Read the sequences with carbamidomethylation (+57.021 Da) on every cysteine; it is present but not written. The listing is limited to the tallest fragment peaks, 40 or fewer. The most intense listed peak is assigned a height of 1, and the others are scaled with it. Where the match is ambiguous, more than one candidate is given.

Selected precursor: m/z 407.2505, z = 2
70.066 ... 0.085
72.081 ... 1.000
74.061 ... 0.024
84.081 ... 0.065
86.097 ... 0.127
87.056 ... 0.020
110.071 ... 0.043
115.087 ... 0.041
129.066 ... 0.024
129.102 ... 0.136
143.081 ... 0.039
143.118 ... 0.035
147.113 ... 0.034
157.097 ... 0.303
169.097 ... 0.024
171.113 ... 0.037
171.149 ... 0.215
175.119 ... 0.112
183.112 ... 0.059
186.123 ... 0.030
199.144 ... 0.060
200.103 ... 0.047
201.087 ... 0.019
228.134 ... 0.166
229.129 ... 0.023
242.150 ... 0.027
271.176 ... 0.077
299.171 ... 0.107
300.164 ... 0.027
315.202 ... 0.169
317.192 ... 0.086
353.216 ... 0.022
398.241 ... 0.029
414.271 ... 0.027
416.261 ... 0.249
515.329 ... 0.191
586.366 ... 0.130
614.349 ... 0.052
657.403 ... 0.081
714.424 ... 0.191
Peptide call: VGAAVVAAR - very strong, 99%
Modifications: none | Elemental formula: C35H64N12O10 | Theoretical neutral mass: 812.4868 Da | Precursor error: -0.5 ppm | Bond coverage: 7 of 8 | Source protein: NADPH-dependent FMN reductase (Moth_1770, Q2RHL8) | Protein positions: 118-126 | Species: Moorella thermoacetica | Residues the ladder does not order: none
Explained peaks:
175.119 → y1
317.192 → y3
416.261 → y4
515.329 → y5
586.366 → y6
657.403 → y7
714.424 → y8
157.097 → b2
228.134 → b3
299.171 → b4
398.241 → b5
229.129 → y2-NH3
300.164 → y3-NH3
129.102 → a2
271.176 → a4
115.087 → AA-CO internal
129.066 → GA internal
143.081 → AA internal
143.118 → AV-CO internal
171.113 → AV internal
171.149 → VV-CO internal
199.144 → VV internal
200.103 → GAA internal
242.150 → AAV internal
72.081 → immonium V

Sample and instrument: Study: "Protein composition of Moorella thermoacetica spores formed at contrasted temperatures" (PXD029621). The origin of the sample is Moorella thermoacetica ATCC 39073. The sample: strain: ATCC 39073; material: spores; treatment: sporulation at 55 °C; medium: meat liver agar; extract: total spore protein extract. Protease used: trypsin. Spectra were acquired by HCD fragmentation; the instrument was Exactive Plus.